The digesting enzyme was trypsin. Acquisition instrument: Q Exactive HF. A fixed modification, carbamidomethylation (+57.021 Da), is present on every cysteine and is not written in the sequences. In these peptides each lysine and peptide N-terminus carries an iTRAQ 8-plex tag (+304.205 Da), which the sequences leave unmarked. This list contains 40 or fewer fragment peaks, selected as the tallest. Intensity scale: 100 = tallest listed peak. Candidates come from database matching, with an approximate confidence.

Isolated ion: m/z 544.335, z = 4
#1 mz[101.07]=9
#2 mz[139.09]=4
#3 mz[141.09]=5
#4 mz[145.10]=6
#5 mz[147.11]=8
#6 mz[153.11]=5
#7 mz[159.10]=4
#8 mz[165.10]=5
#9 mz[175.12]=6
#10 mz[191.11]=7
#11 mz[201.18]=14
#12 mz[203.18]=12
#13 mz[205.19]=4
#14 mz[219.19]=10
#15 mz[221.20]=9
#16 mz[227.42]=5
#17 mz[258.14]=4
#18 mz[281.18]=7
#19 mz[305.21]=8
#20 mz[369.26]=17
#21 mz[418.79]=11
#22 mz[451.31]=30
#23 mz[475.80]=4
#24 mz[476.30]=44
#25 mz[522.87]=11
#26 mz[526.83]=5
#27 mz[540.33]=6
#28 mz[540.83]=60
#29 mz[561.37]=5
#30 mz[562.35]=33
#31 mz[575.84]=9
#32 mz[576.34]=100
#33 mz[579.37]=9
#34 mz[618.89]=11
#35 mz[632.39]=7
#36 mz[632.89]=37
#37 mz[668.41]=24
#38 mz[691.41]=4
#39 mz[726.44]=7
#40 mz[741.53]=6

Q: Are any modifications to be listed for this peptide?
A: No, nothing to report.

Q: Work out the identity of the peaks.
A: b5^2 (576.34); b4^2 (540.83); b3^2 (476.30); b6^2 (632.89); y2-NH3 (562.35); y1 (451.31); b7^2 (668.41); b1^2 (369.26); b2^2 (418.79); y2 (579.37); immonium Q (101.07); cleaved tag (305.21); y3 (726.44)

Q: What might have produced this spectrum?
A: KVDEAIALFQK (0.99)

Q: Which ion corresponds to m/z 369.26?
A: The ion observed at m/z 369.26 is b1^2. It represents the first residue (K), charge 2+.

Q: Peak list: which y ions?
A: y1, y2 and y3.

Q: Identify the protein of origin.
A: Valine--tRNA ligase (A0A8C2RZP4), residues 1295 to 1305; number of other genes with the same peptide: 1.

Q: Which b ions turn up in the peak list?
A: b1, b2, b3, b4, b5, b6 and b7.